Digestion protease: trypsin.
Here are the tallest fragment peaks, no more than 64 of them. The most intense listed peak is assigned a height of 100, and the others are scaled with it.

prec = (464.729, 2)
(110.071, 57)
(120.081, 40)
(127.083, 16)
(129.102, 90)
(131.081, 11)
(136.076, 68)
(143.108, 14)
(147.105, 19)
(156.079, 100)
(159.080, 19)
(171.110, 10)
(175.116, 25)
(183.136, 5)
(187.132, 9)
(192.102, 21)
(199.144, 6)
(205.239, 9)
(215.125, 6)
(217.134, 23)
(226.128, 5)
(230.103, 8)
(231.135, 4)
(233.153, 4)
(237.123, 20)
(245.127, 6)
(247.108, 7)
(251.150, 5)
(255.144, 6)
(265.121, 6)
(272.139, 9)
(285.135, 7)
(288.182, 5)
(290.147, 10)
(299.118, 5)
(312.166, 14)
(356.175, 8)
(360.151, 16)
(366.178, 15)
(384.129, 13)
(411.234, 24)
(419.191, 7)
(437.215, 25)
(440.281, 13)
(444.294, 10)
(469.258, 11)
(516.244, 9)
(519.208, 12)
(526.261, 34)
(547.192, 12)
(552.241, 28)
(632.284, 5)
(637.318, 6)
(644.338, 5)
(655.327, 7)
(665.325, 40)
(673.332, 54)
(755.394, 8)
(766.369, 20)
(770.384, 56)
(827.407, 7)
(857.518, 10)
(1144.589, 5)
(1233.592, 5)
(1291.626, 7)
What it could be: {"TGPFDVGVH": "99%"}
Chemical formula: C42H61N11O13; Bond coverage: 8 of 8; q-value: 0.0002; Specificity: one end was not made by the enzyme; Order taken from the database: none
Interpreted peaks: [(156.079, "y1"), (255.144, "y2"), (312.166, "y3"), (411.234, "y4"), (526.261, "y5"), (673.332, "y6"), (770.384, "y7"), (827.407, "y8"), (655.327, "y6-H2O"), (131.081, "a2"), (419.191, "internal FDVG"), (516.244, "internal PFDVG"), (110.071, "imm(H)"), (120.081, "imm(F)")]